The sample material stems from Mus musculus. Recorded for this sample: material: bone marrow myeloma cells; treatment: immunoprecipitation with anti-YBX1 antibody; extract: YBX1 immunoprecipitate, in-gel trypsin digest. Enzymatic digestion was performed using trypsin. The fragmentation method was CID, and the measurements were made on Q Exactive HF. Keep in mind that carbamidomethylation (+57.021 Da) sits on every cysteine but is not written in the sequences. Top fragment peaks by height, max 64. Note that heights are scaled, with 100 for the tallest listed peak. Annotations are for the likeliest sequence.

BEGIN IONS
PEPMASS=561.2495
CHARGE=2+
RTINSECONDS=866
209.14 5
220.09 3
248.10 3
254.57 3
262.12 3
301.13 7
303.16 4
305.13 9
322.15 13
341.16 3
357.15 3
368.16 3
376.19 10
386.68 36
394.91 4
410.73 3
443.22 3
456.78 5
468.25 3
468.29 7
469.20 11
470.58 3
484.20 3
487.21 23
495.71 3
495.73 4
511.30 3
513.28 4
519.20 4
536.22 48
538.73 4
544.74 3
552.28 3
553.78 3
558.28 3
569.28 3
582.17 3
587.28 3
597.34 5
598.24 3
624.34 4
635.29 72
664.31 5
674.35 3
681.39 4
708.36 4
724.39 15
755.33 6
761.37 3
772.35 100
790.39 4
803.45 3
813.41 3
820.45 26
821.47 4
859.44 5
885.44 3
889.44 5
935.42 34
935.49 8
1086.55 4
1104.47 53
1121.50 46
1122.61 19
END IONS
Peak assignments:
376.19 y3
536.22 y4
635.29 y5
772.35 y6
386.68 y6++
935.42 y7
487.21 b3
519.20 y4-NH3
755.33 y6-NH3
469.20 b3-H2O
322.15 a2
1121.50 precursor
301.13 internal-YH
484.20 internal-HVCS
Suggested sequence: WYHVCSNR
Estimated confidence: 99%
PTMs: only the fixed ones
Calculated mass: 1120.4872 Da
Bonds covered: 5 of 7
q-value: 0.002
From protein: ATP-dependent RNA helicase DDX1 (Ddx1, Q91VR5)
Neutral mass: 1120.484 Da
Residues whose order the peaks leave open: S6-R8